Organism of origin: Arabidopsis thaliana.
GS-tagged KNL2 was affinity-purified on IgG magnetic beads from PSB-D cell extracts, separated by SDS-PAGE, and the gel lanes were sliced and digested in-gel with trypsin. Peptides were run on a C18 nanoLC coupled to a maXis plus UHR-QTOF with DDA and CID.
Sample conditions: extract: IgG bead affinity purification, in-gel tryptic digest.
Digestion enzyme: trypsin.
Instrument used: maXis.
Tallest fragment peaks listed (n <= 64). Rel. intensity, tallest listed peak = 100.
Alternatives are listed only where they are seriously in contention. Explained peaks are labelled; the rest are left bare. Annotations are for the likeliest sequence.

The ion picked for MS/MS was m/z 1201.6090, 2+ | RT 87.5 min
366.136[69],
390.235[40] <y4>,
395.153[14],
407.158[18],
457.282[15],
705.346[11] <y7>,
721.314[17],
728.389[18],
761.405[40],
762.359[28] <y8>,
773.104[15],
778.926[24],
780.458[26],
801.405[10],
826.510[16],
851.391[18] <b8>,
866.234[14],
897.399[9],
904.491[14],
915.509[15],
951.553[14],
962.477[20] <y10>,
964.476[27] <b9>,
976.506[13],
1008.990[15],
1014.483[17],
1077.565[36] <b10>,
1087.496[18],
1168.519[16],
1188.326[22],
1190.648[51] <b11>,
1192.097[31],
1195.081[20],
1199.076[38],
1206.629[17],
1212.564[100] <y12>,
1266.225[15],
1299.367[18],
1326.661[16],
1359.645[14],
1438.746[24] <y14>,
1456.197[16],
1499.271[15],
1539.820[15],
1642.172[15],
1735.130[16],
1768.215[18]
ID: YAMDLSGLLLLYSSLGDAEGVSK
Reliability: 0.90
Next best: none
Modifications: none
Calculated mass: 2401.2087 Da
Error: -2.2 ppm
Share of listed intensity explained: 33%
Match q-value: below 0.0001
Measured neutral mass: 2401.203 Da
Order not fixed by the main ion series: Y1-L8, Y12-S13, S14-L15, D17-E19, G20-K23